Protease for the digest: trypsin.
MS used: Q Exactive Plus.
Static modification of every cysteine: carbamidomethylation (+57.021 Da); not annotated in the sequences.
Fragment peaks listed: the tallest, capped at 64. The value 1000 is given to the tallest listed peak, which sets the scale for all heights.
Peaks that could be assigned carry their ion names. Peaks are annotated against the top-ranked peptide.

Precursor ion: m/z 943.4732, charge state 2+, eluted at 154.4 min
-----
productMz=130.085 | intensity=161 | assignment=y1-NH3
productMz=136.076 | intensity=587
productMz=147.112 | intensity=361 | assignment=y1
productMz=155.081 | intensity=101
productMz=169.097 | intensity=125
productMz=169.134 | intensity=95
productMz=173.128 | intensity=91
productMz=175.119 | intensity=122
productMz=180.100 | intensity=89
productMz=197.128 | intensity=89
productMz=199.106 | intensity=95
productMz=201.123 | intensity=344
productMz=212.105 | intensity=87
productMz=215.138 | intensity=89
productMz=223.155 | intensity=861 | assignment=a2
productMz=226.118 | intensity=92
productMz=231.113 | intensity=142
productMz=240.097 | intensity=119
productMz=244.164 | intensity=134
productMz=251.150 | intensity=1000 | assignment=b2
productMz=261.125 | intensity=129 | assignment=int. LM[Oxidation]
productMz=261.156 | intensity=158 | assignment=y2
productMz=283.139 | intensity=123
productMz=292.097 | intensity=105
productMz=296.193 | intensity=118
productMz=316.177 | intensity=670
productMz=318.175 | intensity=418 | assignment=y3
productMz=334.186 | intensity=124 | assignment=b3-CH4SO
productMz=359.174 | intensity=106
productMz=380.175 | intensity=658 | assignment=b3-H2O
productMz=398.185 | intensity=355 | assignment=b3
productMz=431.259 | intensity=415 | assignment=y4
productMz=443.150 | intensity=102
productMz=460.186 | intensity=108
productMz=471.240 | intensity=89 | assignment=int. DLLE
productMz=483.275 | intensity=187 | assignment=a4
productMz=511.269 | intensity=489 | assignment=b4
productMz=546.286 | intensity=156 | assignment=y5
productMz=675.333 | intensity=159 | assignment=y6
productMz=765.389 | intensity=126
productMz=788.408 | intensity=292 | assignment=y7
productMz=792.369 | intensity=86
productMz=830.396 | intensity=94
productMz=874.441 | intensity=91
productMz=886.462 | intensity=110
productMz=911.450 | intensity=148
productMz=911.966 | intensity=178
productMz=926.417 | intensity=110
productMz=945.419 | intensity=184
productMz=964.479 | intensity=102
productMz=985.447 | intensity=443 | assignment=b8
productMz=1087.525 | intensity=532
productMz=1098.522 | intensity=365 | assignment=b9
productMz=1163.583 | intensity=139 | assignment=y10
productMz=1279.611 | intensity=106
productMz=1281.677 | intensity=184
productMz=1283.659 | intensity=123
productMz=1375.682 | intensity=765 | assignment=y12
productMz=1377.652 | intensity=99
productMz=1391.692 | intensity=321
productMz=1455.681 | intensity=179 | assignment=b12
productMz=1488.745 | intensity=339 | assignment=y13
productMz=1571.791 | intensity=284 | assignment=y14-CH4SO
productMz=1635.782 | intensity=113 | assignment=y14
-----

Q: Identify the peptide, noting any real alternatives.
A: HLM[Oxidation]LPDFDLLEDIGNK [99%]

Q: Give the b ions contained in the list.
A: b2, b3, b4, b8, b9 and b12.